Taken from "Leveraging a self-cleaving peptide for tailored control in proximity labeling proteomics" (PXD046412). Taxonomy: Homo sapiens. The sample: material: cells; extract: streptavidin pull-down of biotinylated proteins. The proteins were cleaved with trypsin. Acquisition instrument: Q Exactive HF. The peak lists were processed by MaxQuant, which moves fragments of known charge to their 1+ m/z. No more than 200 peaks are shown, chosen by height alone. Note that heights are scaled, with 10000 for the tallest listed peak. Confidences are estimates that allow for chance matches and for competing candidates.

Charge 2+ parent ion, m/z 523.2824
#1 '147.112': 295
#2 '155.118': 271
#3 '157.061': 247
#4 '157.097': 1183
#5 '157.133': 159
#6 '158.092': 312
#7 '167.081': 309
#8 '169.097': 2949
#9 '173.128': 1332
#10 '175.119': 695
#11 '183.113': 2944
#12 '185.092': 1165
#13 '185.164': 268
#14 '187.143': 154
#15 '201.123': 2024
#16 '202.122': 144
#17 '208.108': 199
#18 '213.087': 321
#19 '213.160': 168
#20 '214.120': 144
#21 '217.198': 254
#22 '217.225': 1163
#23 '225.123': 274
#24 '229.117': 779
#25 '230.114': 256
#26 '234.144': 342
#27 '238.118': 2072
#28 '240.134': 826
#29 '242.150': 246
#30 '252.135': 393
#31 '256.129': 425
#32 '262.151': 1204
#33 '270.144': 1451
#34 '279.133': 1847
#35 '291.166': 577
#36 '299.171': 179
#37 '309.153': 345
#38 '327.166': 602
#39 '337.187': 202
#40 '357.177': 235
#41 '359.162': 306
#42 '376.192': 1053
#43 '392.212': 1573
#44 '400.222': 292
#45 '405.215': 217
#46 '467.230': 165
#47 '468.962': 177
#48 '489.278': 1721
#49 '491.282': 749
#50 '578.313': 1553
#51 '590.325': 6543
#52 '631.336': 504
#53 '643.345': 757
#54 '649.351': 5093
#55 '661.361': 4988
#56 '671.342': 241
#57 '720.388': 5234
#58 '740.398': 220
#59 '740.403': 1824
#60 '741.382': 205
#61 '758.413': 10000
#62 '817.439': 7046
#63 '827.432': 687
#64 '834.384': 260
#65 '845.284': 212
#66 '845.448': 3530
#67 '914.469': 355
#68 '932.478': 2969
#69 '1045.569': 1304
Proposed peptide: LDPAASVTGSK
Assignment confidence: 0.99
Close rivals: none found
Elemental formula: C44H76N12O17 | Calculated monoisotopic mass: 1044.5451 Da | Mass error: +4.9 ppm | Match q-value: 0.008 | Species: Homo sapiens | Measured neutral mass: 1044.550 Da | Order not shown by the fragments: L1-D2
Ions assigned:
| m/z | ion |
|---|---|
| 147.112 | y1 |
| 201.123 | a2 |
| 229.117 | b2 |
| 230.114 | internal-AAS |
| 234.144 | y2 |
| 240.134 | internal-PAA |
| 291.166 | y3 |
| 327.166 | internal-PAAS |
| 392.212 | y4 |
| 400.222 | y9-18^2 |
| 491.282 | y5 |
| 578.313 | y6 |
| 631.336 | y7-18 |
| 649.351 | y7 |
| 720.388 | y8 |
| 817.439 | y9 |
Another precursor seems to contribute: LSSPATLNSR, 2+, precursor 523.29. Ions: y1 175.119, y2 262.151, y3 376.192, y4 489.278, y5 590.325, y6 661.361, y7 758.413, y8 845.448, y9 932.478